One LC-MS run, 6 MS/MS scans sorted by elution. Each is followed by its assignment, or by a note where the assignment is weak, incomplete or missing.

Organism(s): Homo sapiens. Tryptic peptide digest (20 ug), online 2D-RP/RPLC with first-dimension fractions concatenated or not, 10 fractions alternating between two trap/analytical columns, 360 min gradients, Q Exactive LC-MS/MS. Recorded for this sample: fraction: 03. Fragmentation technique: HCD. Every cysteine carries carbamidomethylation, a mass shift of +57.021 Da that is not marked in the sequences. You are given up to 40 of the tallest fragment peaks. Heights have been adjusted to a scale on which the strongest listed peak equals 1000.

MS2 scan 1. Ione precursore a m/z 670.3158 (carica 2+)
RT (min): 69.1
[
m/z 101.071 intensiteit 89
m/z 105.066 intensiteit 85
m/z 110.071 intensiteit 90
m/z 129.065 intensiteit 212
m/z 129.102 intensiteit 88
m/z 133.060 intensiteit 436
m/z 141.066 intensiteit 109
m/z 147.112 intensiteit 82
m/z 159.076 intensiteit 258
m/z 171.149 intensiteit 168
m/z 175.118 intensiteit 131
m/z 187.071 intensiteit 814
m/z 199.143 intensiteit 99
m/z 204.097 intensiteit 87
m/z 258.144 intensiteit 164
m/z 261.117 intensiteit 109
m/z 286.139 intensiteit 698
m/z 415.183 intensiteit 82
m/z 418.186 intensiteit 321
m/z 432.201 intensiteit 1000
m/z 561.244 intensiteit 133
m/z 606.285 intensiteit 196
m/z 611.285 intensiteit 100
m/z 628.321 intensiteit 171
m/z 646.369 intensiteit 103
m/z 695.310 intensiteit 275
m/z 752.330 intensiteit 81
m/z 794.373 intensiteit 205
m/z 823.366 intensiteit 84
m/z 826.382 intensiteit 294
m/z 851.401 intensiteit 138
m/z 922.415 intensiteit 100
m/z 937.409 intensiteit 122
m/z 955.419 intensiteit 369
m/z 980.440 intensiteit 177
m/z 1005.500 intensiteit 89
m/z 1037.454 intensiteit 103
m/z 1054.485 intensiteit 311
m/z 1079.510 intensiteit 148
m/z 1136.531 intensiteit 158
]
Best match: GEVVENTHNVGAGG - 99%
Protein match: Gastrokine-2 (GKN2, Q86XP6)
Fragment ions:
101.071	internal GA-28
110.071	H immonium
129.065	internal GA
133.060	y2
159.076	a2
171.149	internal VV-28
187.071	b2
199.143	internal VV
204.097	y3
258.144	a3
261.117	y4
286.139	b3
611.285	y7
695.310	y8-17
826.382	y9
937.409	y10-18
955.419	y10
980.440	b9
1037.454	y11-17
1054.485	y11
1079.510	b10
1136.531	b11

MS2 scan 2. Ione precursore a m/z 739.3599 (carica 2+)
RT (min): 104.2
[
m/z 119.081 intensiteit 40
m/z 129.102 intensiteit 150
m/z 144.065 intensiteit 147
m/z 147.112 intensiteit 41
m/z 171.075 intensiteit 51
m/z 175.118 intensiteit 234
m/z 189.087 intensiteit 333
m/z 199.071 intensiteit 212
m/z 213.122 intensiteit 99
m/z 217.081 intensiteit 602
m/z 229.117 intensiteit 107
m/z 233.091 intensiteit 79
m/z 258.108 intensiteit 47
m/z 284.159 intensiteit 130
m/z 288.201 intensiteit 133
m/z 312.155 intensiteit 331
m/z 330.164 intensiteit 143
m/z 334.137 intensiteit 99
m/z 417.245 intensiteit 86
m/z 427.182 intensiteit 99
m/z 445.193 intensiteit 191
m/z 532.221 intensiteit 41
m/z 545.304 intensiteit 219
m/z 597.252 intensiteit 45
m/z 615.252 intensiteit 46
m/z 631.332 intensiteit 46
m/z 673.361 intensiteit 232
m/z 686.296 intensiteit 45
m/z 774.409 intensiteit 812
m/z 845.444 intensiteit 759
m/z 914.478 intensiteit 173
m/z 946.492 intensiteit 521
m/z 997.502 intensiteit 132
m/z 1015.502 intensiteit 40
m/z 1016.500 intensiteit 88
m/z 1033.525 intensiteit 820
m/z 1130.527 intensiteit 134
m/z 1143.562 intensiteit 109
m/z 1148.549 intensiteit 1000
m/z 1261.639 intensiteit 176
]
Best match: DTLDSTATQQELR - 99%
Protein match: Myosin-11 (MYH11, P35749)
Fragment ions:
175.118	y1
189.087	a2
199.071	b2-18
217.081	b2
229.117	internal LD
258.108	internal QE
288.201	y2
312.155	b3-18
330.164	b3
417.245	y3
427.182	b4-18
445.193	b4
532.221	b5
545.304	y4
673.361	y5
686.296	b7-18
774.409	y6
845.444	y7
946.492	y8
1016.500	y9-17
1033.525	y9
1148.549	y10
1261.639	y11

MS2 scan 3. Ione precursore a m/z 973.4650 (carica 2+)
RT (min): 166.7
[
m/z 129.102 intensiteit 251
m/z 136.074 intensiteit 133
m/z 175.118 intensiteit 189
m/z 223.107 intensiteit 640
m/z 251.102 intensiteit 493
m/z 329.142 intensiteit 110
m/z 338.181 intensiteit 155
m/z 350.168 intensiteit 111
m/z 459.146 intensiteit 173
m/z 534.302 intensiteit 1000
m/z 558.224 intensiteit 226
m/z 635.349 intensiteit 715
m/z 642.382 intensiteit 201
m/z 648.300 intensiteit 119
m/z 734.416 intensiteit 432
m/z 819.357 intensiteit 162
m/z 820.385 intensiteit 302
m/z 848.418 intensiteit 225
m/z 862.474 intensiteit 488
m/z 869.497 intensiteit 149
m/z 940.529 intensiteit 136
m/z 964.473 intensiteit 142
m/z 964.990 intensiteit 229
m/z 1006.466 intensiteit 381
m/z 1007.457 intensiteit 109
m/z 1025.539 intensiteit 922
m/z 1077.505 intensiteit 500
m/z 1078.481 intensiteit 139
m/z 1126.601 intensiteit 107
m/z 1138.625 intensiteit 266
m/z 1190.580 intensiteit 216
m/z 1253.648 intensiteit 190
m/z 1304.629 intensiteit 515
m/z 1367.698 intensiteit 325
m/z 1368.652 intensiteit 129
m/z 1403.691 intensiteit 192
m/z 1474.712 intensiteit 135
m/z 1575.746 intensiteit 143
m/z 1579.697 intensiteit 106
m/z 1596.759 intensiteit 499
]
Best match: SYVN(+0.98)NNDIYQVTPVYR - 60%; or SYVNN(+0.98)NDIYQVTPVYR - 30%; or SYVNNN(+0.98)DIYQVTPVYR - 10%
These differ only in where the modification sits.
Protein match: Tubulointerstitial nephritis antigen-like (TINAGL1, Q9GZM7)
Fragment ions under the best match:
136.074	Y immonium
175.118	y1
223.107	a2
251.102	b2
329.142	internal VN(+0.98)N
338.181	y2
350.168	b3
459.146	internal N(+0.98)NND
534.302	y4
635.349	y5
734.416	y6
848.418	y14^2+
862.474	y7
1025.539	y8
1138.625	y9
1253.648	y10
1367.698	y11
1596.759	y13

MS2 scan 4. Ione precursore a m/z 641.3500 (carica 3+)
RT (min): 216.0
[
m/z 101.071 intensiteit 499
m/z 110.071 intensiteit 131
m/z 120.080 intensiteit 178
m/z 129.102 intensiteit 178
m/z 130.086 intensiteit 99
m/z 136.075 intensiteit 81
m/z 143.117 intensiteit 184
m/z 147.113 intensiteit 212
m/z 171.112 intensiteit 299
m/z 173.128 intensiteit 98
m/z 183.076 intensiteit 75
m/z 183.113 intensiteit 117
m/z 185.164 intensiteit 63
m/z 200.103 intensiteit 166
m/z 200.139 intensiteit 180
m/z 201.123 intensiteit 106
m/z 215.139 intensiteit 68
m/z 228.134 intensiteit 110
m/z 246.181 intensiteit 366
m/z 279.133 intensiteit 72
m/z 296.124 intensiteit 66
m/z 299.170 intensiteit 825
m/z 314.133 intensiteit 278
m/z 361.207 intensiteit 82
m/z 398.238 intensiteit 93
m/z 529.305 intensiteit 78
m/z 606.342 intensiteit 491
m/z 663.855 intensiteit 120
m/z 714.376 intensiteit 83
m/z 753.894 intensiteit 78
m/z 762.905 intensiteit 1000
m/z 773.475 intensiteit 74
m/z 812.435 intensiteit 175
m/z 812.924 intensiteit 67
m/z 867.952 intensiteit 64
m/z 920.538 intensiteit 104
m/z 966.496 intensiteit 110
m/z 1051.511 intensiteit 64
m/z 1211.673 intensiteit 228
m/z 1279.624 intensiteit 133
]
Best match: VAQVPTDPGHFSVLLDVK - 99%
Protein match: Heat shock protein beta-6 (HSPB6, O14558)
Fragment ions:
101.071	Q immonium
110.071	H immonium
120.080	F immonium
129.102	y1-18
130.086	y1-17
143.117	a2
147.113	y1
171.112	b2
200.103	internal AQ
200.139	internal QV-28
228.134	internal QV
246.181	y2
296.124	internal PTD-18
299.170	b3
314.133	internal PTD
361.207	y3
398.238	b4
529.305	y9^2+
606.342	y11^2+
663.855	y12^2+
714.376	y13^2+
753.894	y14-18^2+
762.905	y14^2+
773.475	y7
812.435	y15^2+
867.952	y16-17^2+
920.538	y8
1211.673	y11

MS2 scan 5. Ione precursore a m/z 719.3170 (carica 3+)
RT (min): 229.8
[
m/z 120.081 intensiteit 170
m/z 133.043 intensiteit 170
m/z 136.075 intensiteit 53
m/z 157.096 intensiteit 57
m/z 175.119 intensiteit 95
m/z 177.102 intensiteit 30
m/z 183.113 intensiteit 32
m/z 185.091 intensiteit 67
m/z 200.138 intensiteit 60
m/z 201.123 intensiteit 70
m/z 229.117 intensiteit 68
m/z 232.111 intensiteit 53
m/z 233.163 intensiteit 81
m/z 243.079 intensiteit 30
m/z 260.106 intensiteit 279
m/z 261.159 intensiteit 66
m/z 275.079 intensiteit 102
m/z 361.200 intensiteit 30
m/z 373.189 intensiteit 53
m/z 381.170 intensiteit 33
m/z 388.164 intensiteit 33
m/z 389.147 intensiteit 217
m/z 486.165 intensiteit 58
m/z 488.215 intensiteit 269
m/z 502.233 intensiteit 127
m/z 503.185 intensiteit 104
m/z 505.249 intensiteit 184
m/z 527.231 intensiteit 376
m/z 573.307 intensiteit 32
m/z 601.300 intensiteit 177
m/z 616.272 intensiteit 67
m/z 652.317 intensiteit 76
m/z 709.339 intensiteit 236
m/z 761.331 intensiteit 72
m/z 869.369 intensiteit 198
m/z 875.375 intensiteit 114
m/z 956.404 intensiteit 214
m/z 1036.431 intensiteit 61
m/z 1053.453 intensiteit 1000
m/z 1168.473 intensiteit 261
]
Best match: VCLDICNIDPSCGFGSWR - 99%
Protein match: Collagen alpha-3(VI) chain (COL6A3, P12111)
Fragment ions:
120.081	F immonium
133.043	C(cam) immonium
157.096	internal PS-28
175.119	y1
185.091	internal PS
201.123	internal LD-28
229.117	internal LD
232.111	a2
260.106	b2
275.079	internal CN
361.200	y2
373.189	b3
388.164	internal ICN
389.147	internal CLD
488.215	b4
502.233	internal CLDI
505.249	y4
527.231	y9^2+
573.307	a5
601.300	b5
652.317	y5
709.339	y6
761.331	b6
869.369	y7
875.375	b7
956.404	y8
1036.431	y9-17
1053.453	y9
1168.473	y10

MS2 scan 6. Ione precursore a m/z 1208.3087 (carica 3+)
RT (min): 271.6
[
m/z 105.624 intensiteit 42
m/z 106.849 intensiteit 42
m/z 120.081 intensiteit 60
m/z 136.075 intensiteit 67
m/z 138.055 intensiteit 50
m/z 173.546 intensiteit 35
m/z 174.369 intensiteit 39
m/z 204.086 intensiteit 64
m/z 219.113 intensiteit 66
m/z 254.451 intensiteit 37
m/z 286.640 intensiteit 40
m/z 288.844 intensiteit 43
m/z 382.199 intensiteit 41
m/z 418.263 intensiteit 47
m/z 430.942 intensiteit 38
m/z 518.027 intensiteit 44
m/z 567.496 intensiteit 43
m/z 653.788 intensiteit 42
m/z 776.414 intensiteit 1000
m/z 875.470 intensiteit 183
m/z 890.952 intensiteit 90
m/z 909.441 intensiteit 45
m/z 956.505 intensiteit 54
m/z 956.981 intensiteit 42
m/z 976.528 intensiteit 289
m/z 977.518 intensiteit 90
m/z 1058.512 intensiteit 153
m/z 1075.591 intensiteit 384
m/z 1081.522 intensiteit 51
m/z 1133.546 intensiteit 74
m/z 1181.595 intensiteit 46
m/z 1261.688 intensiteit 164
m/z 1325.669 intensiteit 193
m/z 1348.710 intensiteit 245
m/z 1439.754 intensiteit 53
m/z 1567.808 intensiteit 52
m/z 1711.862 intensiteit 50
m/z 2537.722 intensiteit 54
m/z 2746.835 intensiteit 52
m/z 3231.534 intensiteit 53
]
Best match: SGALTSGVHTFPAVLQSSGLYSLSSVVTVPSSSLGTK via the M+1 peak - 85%
Protein match: Immunoglobulin heavy constant gamma 4 (IGHG4, P01861)
Fragment ions:
120.081	F immonium
136.075	Y immonium
418.263	y4
776.414	y8
875.470	y9
890.952	b19-17^2+
976.528	y10
1058.512	b11
1075.591	y11
1261.688	y13
1325.669	b14
1348.710	y14
1711.862	y17